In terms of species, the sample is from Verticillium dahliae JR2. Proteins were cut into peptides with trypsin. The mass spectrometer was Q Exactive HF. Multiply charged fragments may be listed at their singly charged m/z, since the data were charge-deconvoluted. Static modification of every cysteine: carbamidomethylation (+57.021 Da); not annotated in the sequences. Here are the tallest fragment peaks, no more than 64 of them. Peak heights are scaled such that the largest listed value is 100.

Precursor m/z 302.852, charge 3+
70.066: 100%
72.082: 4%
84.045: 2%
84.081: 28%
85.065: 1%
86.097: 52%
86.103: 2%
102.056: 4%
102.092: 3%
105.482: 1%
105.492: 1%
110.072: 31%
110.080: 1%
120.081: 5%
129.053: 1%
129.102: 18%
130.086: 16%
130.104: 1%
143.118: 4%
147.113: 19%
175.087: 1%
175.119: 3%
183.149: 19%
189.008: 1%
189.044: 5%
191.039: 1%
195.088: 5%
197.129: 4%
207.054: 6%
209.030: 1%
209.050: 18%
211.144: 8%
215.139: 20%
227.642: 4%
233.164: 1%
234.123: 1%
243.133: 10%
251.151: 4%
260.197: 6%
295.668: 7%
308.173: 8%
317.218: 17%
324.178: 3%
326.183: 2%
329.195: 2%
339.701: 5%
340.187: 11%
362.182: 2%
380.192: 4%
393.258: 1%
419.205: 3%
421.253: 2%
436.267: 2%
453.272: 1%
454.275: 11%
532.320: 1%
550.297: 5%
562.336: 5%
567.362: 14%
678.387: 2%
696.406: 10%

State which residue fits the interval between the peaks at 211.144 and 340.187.
With a residue mass of 129.043, glutamate (E) matches the gap of 129.043.

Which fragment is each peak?
imm P at 70.066; imm E-H2O at 84.045; imm K-NH3 at 84.081; imm L/I at 86.097; imm E at 102.056; imm H at 110.072; y1-H2O at 129.102; y1-NH3 at 130.086; y1-H2O isotope at 130.104; y1 at 147.113; a2 at 183.149; HG internal at 195.088; b2 at 211.144; LE-CO internal at 215.139; y4 2+ at 227.642; LE internal at 243.133; LH internal at 251.151; y2 at 260.197; b5 2+ at 295.668; LHG internal at 308.173; y3 at 317.218; b6 2+ at 324.178; y6-H2O 2+ at 339.701; b3 at 340.187; ELH-H2O internal at 362.182; ELH internal at 380.192; LHGL internal at 421.253; y4-H2O at 436.267; b4 at 453.272; y4 at 454.275; y5 at 567.362; y6-H2O at 678.387; y6 at 696.406

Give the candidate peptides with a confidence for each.
PLELHGLK, 99%

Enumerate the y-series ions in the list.
y1, y2, y3, y4, y5 and y6.